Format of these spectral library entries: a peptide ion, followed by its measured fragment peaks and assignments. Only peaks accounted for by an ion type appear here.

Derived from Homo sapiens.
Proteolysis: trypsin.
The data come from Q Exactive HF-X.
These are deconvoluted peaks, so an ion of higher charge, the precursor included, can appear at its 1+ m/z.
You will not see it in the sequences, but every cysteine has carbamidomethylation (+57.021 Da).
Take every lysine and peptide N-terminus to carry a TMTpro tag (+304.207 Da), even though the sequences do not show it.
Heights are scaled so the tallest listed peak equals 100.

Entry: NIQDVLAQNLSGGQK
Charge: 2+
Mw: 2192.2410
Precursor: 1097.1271
msms:
  - [2193.239, 25, "precursor+"]
  - [1319.759, 16, "y10+"]
  - [1300.718, 17, "b9+"]
  - [1206.677, 23, "y9+"]
  - [1186.676, 15, "b8+"]
  - [1135.639, 14, "y8+"]
  - [1118.617, 10, "y8-NH3+"]
  - [1058.619, 28, "b7+"]
  - [1007.582, 26, "y7+"]
  - [987.581, 44, "b6+"]
  - [893.539, 16, "y6+"]
  - [874.497, 52, "b5+"]
  - [846.501, 8, "a5+"]
  - [780.455, 38, "y5+"]
  - [775.428, 100, "b4+"]
  - [693.422, 31, "y4+"]
  - [660.401, 23, "b3+"]
  - [636.401, 12, "y3+"]
  - [579.379, 8, "y2+"]
  - [532.342, 24, "b2+"]
  - [504.347, 10, "a2+"]
  - [451.320, 43, "y1+"]
  - [419.258, 44, "b1+"]
  - [305.215, 33, "intact tag"]
Posterior probability: 99%

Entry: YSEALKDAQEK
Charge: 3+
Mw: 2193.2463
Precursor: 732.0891
msms:
  - [2194.254, 65, "precursor+"]
  - [1743.944, 6, "b10+"]
  - [1726.988, 7, "y10+"]
  - [1614.900, 6, "b9+"]
  - [1510.909, 8, "y8+"]
  - [1486.840, 9, "b8+"]
  - [1439.875, 4, "y7+"]
  - [1415.805, 75, "b7+"]
  - [1326.790, 8, "y6+"]
  - [1300.778, 26, "b6+"]
  - [1272.785, 6, "a6+"]
  - [894.486, 52, "y5+"]
  - [868.475, 28, "b5+"]
  - [779.459, 100, "y4+"]
  - [755.391, 36, "b4+"]
  - [691.395, 7, "y3-NH3+"]
  - [684.354, 26, "b3+"]
  - [656.359, 6, "a3+"]
  - [580.364, 16, "y2+"]
  - [555.311, 12, "b2+"]
  - [548.337, 4, "internal KD"]
  - [468.278, 29, "b1+"]
  - [451.321, 32, "y1+"]
  - [440.284, 13, "a1+"]
  - [305.214, 37, "intact tag"]
Posterior probability: 99%